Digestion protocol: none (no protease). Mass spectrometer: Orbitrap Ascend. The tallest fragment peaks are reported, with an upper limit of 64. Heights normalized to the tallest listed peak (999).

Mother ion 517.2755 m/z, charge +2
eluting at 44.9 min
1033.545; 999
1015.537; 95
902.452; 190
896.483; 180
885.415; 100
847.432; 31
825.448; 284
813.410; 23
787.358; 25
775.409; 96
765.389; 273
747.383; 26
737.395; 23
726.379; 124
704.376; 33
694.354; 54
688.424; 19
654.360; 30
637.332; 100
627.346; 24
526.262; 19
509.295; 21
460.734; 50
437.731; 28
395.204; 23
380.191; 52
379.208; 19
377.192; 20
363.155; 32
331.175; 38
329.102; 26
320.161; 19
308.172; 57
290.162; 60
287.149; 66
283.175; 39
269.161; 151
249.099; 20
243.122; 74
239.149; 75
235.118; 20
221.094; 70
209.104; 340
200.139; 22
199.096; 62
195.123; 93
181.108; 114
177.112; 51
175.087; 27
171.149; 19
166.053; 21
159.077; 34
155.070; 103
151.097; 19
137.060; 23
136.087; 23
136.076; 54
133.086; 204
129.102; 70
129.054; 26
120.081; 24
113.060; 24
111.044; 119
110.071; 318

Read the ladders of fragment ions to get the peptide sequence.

The precursor at m/z 517.2755 with charge 2+ has a neutral mass of 1032.536 Da.

y-ion series, C-terminus onward, starting at 19.018 (water plus a proton):
y2 269.161: +250.143 = a gap that may be H + L/I (this step gives no order)
y4 526.262: +257.101 = a gap that may be A + W, or E + Q (this step gives no order)
y6 726.379: +200.117 = a gap that may be L/I + S, or T + V (this step gives no order)
y7 825.448: +99.069 = V
y8 896.483: +71.035 = A
Gap between the last y ion and the whole peptide (MH+): 137.06 = H

b-ion series, N-terminus onward, starting at 1.007 (a proton):
b2 209.104: +208.097 = a gap that may be A + H (this step gives no order)
b3 308.172: +99.068 = V
b4 395.204: +87.032 = S
b6 637.332: +242.128 = a gap that may be E + L/I, or K + N (this step gives no order)
b7 765.389: +128.057 = Q
b8 902.452: +137.063 = H
Between the last b ion and the whole peptide (MH+ - H2O): 113.08 = L/I

Given the precursor mass, the b ion at 395.204 and the y ion at 526.262 break bonds that are 113.09 apart: L/I
Given the precursor mass, the b ion at 637.332 and the y ion at 526.262 break bonds that are 129.04 apart: E

This spectrum was matched to HAVSLEQHL, which has a computed mass of 1032.535 Da. The masses do not tell L from I, so that choice is not read from the ladders.

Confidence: very high
Assignments: immonium H (110.071), a2 (181.108), b2 (209.104), y2 (269.161), b3-H2O (290.162), b3 (308.172), b4-H2O (377.192), y3-H2O (379.208), y3-NH3 (380.191), b4 (395.204), y4 (526.262), b6 (637.332), y6 (726.379), a7 (737.395), b7-H2O (747.383), b7 (765.389), y7 (825.448), b8-NH3 (885.415), y8 (896.483), b8 (902.452), precursor (1033.545)